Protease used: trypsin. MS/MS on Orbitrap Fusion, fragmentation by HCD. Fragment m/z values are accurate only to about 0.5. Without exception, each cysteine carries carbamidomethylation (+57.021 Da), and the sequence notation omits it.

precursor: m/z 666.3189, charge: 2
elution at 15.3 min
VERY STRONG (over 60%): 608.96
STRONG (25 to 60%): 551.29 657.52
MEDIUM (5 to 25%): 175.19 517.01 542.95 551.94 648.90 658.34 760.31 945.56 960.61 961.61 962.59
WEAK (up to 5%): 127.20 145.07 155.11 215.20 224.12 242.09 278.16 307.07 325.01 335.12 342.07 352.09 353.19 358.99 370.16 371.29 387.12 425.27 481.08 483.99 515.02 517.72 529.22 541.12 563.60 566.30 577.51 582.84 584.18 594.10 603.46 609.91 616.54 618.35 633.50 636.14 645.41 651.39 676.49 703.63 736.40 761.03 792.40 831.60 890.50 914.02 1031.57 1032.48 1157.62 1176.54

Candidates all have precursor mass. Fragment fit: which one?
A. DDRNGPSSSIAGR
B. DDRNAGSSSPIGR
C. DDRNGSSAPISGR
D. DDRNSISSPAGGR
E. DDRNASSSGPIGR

B
A count of matched b and y ions gives 9 for A, 14 for B, 9 for C, 7 for D and 9 for E.

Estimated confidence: 0.99
Peaks accounted for: 175.19 is y1+, 616.54 is y6+, 831.60 is y9+, 945.56 is y10+, 608.96 is y12++, 387.12 is b3+, 890.50 is b9+, 1157.62 is b12+, 215.20 is y2-NH3+, 425.27 is y4-NH3+, 370.16 is b3-NH3+, 657.52 is precursor-H2O++